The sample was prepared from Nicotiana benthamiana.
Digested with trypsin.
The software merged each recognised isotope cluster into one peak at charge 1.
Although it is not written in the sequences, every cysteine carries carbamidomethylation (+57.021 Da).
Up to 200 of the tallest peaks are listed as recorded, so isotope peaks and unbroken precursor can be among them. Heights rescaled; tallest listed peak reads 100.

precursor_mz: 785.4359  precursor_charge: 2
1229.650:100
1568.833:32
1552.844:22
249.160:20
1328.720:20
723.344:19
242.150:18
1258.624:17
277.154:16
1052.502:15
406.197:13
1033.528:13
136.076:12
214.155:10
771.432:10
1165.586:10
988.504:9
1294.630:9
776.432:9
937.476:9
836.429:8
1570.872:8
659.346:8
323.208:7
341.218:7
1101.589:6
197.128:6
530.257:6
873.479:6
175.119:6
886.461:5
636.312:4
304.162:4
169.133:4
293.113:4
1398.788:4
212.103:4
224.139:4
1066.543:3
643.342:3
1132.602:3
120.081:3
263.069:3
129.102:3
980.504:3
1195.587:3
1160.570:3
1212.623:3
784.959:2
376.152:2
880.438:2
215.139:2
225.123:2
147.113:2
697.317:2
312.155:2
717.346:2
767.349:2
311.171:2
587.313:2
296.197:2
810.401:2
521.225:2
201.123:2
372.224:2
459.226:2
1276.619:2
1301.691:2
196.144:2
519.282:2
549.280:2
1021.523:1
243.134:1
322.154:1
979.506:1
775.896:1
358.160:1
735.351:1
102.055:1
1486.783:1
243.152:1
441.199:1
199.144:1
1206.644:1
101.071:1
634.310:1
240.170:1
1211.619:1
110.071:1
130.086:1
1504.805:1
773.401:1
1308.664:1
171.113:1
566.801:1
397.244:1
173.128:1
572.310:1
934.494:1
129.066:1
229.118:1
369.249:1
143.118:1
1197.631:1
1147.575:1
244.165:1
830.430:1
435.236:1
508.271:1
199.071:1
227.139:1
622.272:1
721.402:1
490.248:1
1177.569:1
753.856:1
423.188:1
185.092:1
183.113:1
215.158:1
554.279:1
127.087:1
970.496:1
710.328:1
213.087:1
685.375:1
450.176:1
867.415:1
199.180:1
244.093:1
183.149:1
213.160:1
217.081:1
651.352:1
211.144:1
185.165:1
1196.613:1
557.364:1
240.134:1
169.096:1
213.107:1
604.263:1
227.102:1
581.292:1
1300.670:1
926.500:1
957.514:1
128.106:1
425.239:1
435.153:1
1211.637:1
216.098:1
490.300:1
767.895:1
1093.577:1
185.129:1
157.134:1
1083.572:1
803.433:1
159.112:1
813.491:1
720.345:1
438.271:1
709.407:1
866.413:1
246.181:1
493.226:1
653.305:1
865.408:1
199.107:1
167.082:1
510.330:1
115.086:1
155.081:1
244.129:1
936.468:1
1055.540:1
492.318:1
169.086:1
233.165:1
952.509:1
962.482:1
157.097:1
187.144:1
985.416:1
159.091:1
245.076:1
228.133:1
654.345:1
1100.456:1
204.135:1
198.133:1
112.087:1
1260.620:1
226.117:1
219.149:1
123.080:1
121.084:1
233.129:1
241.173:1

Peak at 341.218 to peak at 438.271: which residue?
The gap comes to 97.053. The residue that fits is proline (P), residue mass 97.053.

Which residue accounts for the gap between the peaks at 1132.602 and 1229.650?
With a residue mass of 97.053, proline (P) matches the gap of 97.048.

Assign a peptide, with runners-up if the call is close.
QIVPVFDKLPEER - 98%

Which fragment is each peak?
[(175.119, "y1"), (304.162, "y2"), (530.257, "y4"), (643.342, "y5"), (771.432, "y6"), (886.461, "y7"), (1033.528, "y8"), (1132.602, "y9"), (566.801, "y9++"), (1229.650, "y10"), (1328.720, "y11"), (721.402, "y12++"), (242.150, "b2"), (341.218, "b3"), (438.271, "b4"), (1211.637, "y10-H2O"), (1212.623, "y10-NH3"), (224.139, "b2-H2O"), (225.123, "b2-NH3"), (323.208, "b3-H2O"), (101.071, "a1"), (214.155, "a2"), (776.432, "precursor-H2O++"), (169.133, "int VP-CO"), (183.149, "int LP-CO"), (185.165, "int IV-CO"), (197.128, "int VP"), (199.107, "int PE-CO"), (211.144, "int LP"), (213.160, "int IV"), (227.102, "int PE"), (244.129, "int DK"), (296.197, "int VPV"), (459.226, "int PVFD"), (102.055, "E immonium"), (112.087, "R-NH3 immonium"), (120.081, "F immonium"), (121.084, "F immonium 13C"), (198.133, "int VP 13C"), (215.158, "a2 13C"), (243.152, "b2 13C")]

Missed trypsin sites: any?
The count is 1, after K8.

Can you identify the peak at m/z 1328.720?
What appears at m/z 1328.720 is y11, namely the last 11 residues (VPVFDKLPEER), charge 1+.

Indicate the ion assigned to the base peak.
m/z 1229.650 is identified as y10, representing the last 10 residues (PVFDKLPEER), charge 1+.

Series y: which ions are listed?
y1, y2, y4, y5, y6, y7, y8, y9, y10, y11 and y12.